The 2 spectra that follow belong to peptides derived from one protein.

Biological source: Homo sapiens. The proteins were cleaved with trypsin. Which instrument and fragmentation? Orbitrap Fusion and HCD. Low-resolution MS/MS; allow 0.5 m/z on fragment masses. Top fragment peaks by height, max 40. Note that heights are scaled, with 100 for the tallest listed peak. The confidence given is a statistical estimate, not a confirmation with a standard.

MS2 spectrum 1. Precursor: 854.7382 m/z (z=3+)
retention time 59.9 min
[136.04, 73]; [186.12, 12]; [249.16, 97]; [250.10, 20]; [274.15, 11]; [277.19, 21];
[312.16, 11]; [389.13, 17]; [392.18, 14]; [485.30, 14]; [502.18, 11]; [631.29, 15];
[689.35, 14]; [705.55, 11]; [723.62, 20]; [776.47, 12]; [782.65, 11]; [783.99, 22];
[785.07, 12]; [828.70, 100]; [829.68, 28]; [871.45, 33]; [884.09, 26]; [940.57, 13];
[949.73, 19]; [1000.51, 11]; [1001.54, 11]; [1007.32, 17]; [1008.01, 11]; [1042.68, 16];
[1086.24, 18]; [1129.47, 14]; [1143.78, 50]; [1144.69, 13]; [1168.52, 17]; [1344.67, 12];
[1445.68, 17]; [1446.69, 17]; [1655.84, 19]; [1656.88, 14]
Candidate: YIDSADLEPITSQEEPVRYHEA
Estimated confidence: 99%
Peak annotations: 828.70 is y14++, 249.16 is a2+, 136.04 is immonium Y, 1143.78 is y20++, 871.45 is y7+, 884.09 is y15-H2O++, 277.19 is b2+, 723.62 is y12++, 1655.84 is y14+, 949.73 is y16++, 1086.24 is y19++, 1445.68 is y12+, 1446.69 is y12+ iso1, 1007.32 is y17++, 1042.68 is y18++, 392.18 is b3+, 1656.88 is y14+ iso1, 1129.47 is y9+, 940.57 is y16-H2O++, 1344.67 is y11+, 1000.51 is y8+

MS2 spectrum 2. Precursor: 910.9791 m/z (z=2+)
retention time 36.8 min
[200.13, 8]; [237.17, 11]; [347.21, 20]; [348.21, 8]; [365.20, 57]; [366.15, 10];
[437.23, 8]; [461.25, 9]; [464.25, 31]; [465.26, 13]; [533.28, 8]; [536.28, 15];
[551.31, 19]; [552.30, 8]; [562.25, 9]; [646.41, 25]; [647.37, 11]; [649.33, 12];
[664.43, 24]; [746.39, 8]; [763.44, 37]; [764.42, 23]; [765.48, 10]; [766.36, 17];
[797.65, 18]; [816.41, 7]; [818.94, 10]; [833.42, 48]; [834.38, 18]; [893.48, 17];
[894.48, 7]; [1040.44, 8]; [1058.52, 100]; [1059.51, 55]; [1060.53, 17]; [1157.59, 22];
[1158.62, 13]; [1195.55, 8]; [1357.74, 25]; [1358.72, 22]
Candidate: NIHVSLVPQPSSTGEQK
Estimated confidence: 99%
Peak annotations: 1058.52 is y10+, 365.20 is b3+, 1059.51 is y10+ iso1, 833.42 is y8+, 763.44 is b7+, 464.25 is b4+, 1357.74 is y13+, 646.41 is b6-H2O+, 664.43 is b6+, 764.42 is b7+ iso1, 1157.59 is y11+, 1358.72 is y13+ iso1, 347.21 is b3-H2O+, 551.31 is b5+, 797.65 is y15++, 834.38 is y8+ iso1, 465.26 is b4+ iso1, 1158.62 is y11+ iso1, 649.33 is y6+, 366.15 is b3+ iso1, 562.25 is y5+, 461.25 is y4+, 746.39 is b7-NH3+, 552.30 is b5+ iso1, 533.28 is b5-H2O+, 1040.44 is y10-H2O+, 200.13 is a2+, 816.41 is y8-NH3+

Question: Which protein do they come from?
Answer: CTP synthase 1 (CTPS1, P17812).

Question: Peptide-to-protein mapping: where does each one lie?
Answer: NIHVSLVPQPSSTGEQK (177-193), YIDSADLEPITSQEEPVRYHEA (336-357).

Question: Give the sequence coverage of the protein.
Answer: Coverage: 39 of 591 residues, 7%.